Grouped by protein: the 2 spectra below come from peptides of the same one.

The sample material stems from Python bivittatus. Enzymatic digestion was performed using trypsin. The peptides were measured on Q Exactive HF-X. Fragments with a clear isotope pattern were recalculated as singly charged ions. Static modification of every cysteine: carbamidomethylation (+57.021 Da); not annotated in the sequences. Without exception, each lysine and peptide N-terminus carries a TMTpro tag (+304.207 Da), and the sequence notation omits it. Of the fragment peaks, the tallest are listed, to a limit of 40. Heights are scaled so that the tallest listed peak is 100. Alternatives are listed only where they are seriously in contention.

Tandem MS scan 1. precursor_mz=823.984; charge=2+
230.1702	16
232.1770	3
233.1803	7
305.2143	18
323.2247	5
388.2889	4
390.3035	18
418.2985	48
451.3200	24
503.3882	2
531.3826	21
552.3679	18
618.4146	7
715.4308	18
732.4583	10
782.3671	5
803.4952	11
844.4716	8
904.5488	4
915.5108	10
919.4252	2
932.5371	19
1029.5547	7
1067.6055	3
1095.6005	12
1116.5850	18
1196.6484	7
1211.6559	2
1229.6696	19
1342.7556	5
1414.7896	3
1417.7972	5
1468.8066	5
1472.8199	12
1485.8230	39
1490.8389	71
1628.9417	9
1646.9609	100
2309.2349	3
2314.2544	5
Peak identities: 1646.9609 = parent+, 418.2985 = b_1+, 451.3200 = y_1+, 531.3826 = b_2+, 1229.6696 = y_8+, 932.5371 = b_6+, 715.4308 = y_3+, 1116.5850 = y_7+, 552.3679 = y_2+, 390.3035 = a_1+, 305.2143 = tag ion, 1095.6005 = b_7+, 803.4952 = b_5+, 915.5108 = y_5+, 732.4583 = b_4+, 844.4716 = y_4+, 618.4146 = b_3+, 1029.5547 = y_6+, 1196.6484 = b_8+, 904.5488 = a_6+, 1067.6055 = a_7+, 503.3882 = a_2+, 1211.6559 = y_8-H2O+
Match: IISNAEYTK [almost certain, 99%]

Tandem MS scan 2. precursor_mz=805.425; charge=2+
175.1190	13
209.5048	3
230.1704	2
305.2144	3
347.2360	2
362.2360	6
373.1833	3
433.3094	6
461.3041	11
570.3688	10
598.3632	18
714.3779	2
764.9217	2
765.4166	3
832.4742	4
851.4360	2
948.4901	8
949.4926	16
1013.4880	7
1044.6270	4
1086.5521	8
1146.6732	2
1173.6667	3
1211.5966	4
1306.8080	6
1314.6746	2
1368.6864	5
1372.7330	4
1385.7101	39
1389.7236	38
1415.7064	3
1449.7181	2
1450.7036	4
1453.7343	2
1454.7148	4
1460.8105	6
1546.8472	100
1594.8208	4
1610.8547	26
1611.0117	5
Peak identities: 598.3632 = b_3+, 175.1190 = y_1+, 461.3041 = b_2+, 570.3688 = a_3+, 948.4901 = y_8-CH4SO+, 362.2360 = b_1+, 433.3094 = a_2+, 832.4742 = b_5+, 1044.6270 = b_7+, 305.2144 = tag ion, 373.1833 = y_3-CH4SO+, 1173.6667 = b_8+, 851.4360 = y_7-CH4SO+, 714.3779 = y_6-CH4SO+
Match: GVHPHIVEM(+15.99)DR [almost certain, 99%]

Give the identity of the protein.
Nebulette isoform X1 (NEBL, A0A9F2NVJ8).

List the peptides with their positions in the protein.
IISNAEYTK (190-198), GVHPHIVEMDR (796-806).

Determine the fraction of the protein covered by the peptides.
Coverage: 20 of 983 residues, 2%.